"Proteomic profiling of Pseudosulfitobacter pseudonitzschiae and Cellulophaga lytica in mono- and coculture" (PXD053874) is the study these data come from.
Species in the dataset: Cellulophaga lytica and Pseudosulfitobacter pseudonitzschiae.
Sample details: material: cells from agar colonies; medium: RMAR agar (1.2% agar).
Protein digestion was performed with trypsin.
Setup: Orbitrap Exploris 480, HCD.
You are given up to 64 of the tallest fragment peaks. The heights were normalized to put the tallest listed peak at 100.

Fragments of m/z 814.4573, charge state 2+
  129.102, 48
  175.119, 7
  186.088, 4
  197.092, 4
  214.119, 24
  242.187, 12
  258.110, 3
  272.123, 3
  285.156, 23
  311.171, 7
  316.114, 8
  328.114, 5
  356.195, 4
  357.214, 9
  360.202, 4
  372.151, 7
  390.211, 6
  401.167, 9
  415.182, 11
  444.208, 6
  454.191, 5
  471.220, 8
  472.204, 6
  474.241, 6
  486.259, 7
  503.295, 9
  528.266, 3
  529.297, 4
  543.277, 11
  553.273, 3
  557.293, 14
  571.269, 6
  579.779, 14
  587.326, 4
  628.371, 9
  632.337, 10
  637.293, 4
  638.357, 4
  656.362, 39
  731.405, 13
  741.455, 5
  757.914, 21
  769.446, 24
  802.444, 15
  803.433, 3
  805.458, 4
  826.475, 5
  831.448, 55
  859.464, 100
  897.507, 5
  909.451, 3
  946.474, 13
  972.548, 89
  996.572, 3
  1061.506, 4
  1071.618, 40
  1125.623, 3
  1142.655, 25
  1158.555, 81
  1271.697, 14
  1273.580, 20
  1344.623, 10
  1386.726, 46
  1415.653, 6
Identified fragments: 175.119 (y1), 242.187 (b2), 316.114 (int(DEA)), 357.214 (b3), 390.211 (y3), 415.182 (int(DEAV)), 444.208 (int(KDEA)), 486.259 (b4), 503.295 (y4), 529.297 (a5), 557.293 (b5), 628.371 (a6), 632.337 (y5), 638.357 (b6-18), 656.362 (b6), 731.405 (y6), 741.455 (a7), 757.914 (y14^2+), 769.446 (b7), 802.444 (y7), 805.458 (precursor-18^2+), 826.475 (b8), 859.464 (y8), 897.507 (b9), 972.548 (y9), 996.572 (b10), 1071.618 (y10), 1125.623 (b11), 1142.655 (y11), 1271.697 (y12), 1386.726 (y13)
Best hit: IKDEAVIGAVELSQR
Estimated confidence: high, 99%
Alternative assignments: none in contention
Modified residues: none | Elemental formula: C70H122N20O24 | Precursor error: +3.7 ppm | Matched intensity: 58% | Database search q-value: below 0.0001 | Taxon: Cellulophaga lytica | Precursor neutral mass: 1626.900 Da
Probable co-eluting peptide: VNAADPDDPFLNGQR, 2+, precursor 814.89. Ions: 214.119 (b2), 285.156 (b3), 356.195 (b4), 360.202 (y3), 471.220 (b5), 474.241 (y4), 587.326 (y5), 831.448 (y7), 946.474 (y8), 1061.506 (y9), 1158.555 (y10), 1273.580 (y11), 1344.623 (y12), 1415.653 (y13)